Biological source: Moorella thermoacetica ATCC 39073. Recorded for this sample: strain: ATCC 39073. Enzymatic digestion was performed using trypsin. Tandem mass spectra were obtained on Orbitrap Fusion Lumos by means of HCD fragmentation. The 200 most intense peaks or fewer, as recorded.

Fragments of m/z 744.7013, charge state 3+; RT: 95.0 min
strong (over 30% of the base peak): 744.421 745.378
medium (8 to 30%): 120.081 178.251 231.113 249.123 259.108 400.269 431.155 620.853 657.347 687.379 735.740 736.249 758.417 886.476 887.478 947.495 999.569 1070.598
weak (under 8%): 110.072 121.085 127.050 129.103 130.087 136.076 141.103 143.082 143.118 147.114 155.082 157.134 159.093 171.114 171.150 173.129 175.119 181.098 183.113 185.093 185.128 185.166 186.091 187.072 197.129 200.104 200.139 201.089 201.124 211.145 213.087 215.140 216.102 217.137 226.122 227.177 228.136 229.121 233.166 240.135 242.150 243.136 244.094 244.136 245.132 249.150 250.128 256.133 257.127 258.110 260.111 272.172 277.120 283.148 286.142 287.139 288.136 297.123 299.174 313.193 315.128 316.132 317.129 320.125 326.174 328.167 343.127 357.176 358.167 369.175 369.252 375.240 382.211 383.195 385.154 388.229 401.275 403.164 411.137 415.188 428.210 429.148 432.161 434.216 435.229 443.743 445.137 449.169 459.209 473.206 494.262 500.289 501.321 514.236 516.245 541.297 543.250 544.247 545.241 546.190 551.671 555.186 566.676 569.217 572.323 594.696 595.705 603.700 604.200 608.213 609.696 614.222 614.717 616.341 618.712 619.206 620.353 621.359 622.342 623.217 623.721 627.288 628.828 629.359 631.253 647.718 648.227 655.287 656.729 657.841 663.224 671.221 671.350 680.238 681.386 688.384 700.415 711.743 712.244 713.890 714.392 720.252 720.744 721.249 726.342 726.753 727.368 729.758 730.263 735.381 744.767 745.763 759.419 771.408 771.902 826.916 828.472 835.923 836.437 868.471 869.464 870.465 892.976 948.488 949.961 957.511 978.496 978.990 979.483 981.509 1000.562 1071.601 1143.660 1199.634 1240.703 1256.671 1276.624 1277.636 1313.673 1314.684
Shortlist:
1) EFGDLEDLGGEAIQAATDKPR (very high, 99%)
Monoisotopic mass: 2231.0706 Da
Bond coverage: 17 of 20
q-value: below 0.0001
Protein match: Rad50/SbcC-type AAA domain-containing protein (Moth_0480, Q2RL79)
Protein's organism: Moorella thermoacetica
Peak labels: 120.081 -> F immonium | 121.085 -> F immonium isotope | 143.082 -> int. AA | 143.118 -> int. LG-CO | 157.134 -> int. AI-CO | 171.114 -> int. LG | 175.119 -> y1 | 185.128 -> int. AI | 187.072 -> int. GE | 200.104 -> int. QA | 201.089 -> int. EA | 201.124 -> int. DL-CO | 215.140 -> int. LE-CO | 228.136 -> int. LGG | 229.121 -> int. DL | 242.150 -> int. IQ | 243.136 -> int. LE | 244.094 -> int. GGE | 249.123 -> a2 | 249.150 -> y4-H2O 2+ | 250.128 -> a2 isotope | 258.110 -> int. GEA | 259.108 -> b2-H2O | 260.111 -> b2-H2O isotope | 272.172 -> y2 | 277.120 -> b2 | 286.142 -> int. GDL | 315.128 -> int. GGEA | 316.132 -> int. GGEA isotope | 320.125 -> int. FGD | 357.176 -> int. LGGE | 400.269 -> y3 | 401.275 -> y3 isotope | 431.155 -> b4-H2O | 432.161 -> b4-H2O isotope | 435.229 -> y8-NH3 2+ | 443.743 -> y8 2+ | 449.169 -> b4 | 500.289 -> y9 2+ | 544.247 -> b5-H2O | 616.341 -> y5 | 628.828 -> y12 2+ | 657.347 -> y13 2+ | 687.379 -> y6 | 688.384 -> y6 isotope | 713.890 -> y14 2+ | 714.392 -> y14 2+ isotope | 758.417 -> y7 | 759.419 -> y7 isotope | 771.408 -> y15 2+ | 826.916 -> y16-H2O 2+ | 835.923 -> y16 2+ | 868.471 -> y8-H2O | 869.464 -> y8-NH3 | 870.465 -> y8-NH3 isotope | 886.476 -> y8 | 887.478 -> y8 isotope | 978.496 -> y19 2+ | 978.990 -> y19 2+ isotope | 999.569 -> y9 | 1070.598 -> y10 | 1071.601 -> y10 isotope | 1199.634 -> y11 | 1256.671 -> y12 | 1313.673 -> y13 | 1314.684 -> y13 isotope